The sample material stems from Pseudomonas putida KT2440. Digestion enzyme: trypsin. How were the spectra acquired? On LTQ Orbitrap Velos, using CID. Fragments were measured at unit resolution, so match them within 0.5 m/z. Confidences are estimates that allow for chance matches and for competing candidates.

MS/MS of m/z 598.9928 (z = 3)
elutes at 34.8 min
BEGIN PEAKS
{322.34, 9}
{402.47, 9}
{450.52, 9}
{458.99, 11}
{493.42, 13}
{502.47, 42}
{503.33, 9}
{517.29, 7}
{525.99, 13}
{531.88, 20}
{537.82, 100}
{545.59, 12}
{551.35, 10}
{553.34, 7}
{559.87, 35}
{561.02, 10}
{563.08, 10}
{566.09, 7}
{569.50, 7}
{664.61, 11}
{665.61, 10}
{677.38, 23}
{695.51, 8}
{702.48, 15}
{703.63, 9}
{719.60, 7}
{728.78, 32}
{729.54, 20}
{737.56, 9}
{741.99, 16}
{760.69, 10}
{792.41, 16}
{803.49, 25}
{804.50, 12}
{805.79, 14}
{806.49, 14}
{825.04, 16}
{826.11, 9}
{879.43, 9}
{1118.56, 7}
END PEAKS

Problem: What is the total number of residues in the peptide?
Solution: Length: 15 residues.

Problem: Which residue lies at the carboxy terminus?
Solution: Residue: lysine (K).

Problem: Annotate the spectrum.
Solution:
mz,ion
517.29,y4
702.48,y5
803.49,y6
402.47,y6^2
458.99,y7^2
502.47,y8^2
1118.56,y9
559.87,y9^2
737.56,y12^2
805.79,y13^2
537.82,y13^3
322.34,b3
677.38,b6
792.41,b7
879.43,b8
760.69,b13^2
825.04,b14^2
493.42,y8-H2O^2
664.61,y11-H2O^2
569.50,y14-H2O^3
703.63,y5+i
804.50,y6+i

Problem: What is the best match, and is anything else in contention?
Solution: ALHQQVDSLTK[Carbamidomethyl]QIEK
Estimated confidence: 85%